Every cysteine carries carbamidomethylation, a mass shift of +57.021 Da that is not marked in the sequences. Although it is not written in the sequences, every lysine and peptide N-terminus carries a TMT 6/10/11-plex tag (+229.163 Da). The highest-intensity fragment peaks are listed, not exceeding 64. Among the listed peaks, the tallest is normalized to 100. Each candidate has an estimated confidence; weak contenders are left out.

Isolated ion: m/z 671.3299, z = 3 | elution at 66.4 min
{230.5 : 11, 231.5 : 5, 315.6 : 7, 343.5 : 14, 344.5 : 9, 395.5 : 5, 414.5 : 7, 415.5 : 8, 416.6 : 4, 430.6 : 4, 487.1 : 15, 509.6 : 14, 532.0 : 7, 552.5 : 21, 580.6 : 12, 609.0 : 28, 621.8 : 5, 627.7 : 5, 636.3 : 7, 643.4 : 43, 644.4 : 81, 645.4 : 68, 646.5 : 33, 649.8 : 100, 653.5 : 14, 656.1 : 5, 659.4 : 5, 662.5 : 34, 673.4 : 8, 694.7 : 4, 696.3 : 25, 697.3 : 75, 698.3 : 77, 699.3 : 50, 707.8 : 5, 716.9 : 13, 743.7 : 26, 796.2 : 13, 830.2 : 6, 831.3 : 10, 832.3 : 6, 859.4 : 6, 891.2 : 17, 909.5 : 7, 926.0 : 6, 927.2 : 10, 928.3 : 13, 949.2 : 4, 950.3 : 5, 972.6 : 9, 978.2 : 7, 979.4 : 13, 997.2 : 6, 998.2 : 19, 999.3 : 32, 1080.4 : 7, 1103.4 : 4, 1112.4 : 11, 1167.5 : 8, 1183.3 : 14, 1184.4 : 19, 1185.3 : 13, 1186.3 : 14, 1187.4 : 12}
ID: CPGTDVIMIESANYGR
Posterior probability: 99%
Alternatives: none
PTMs: only the fixed ones
Monoisotopic mass: 2010.9706 Da
Intensity explained: 13%
Bond coverage: 8 of 15
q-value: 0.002
Protein match: Adhesion G protein-coupled receptor L3 (Adgrl3, Q80TS3)
Protein's organism: Mus musculus
Measured neutral mass: 2010.968 Da
Fragment assignments: [(487.1, "b2"), (552.5, "b8^2+"), (609.0, "b9^2+"), (673.4, "b10^2+"), (707.8, "b11-H2O^2+"), (716.9, "b11^2+"), (796.2, "y7"), (859.4, "b6"), (891.2, "b14^2+"), (909.5, "y8"), (972.6, "b7"), (1103.4, "b8")]

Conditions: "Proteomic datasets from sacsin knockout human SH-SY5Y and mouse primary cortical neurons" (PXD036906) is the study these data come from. The material is from Mus musculus. Digested with trypsin. Fragmentation by CID. Fragment masses are of low resolution, good to about 0.5 m/z.